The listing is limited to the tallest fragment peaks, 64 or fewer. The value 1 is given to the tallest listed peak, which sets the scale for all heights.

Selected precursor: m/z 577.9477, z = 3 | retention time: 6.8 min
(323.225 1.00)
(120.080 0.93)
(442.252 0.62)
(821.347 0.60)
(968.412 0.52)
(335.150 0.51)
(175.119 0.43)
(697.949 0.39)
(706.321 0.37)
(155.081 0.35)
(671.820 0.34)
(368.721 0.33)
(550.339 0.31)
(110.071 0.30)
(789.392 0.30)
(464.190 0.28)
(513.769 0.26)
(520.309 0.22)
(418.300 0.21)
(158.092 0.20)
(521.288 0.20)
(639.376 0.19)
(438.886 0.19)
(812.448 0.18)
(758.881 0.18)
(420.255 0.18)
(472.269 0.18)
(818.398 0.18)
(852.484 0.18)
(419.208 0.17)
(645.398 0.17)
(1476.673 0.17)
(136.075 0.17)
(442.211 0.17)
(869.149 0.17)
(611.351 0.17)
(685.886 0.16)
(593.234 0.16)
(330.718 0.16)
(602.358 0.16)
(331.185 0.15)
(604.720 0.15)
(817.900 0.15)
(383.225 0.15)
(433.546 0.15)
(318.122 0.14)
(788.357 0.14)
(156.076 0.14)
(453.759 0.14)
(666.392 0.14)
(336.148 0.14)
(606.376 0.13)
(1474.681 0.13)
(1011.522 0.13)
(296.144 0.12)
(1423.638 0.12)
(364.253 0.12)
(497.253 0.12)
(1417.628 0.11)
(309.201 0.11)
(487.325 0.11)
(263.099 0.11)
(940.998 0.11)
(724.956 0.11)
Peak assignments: 120.080: F immonium, 158.092: y1-NH3, 175.119: y1, 318.122: y2-NH3, 335.150: y2, 464.190: y3, 593.234: y4, 706.321: y5, 821.347: y6, 968.412: y7
Proposed peptide: (tmtpro)-PGASFFDIEEC(cam)R
How sure: very high, 99%
Elemental formula: C70[13C]7H115N17[15N]2O24S
Precursor error: -2.6 ppm
Bonds covered: 7 of 11
From protein: Thiosulfate sulfurtransferase (TST, Q16762)
Residues: 54-65
Taxon: Homo sapiens
Peptide ends: one end was not made by the enzyme

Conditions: The sample comes from Homo sapiens. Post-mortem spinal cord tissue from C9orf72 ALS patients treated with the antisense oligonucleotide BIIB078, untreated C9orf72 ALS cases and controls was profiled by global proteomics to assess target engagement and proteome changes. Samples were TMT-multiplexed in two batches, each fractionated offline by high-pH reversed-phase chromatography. Recorded for this sample: run type: fraction series; material: spinal cord tissue; extract: high-pH reversed-phase peptide fraction; fraction: 06. Enzymatic digestion was performed using trypsin. The measurements used Orbitrap Astral as the mass spectrometer and HCD for fragmentation.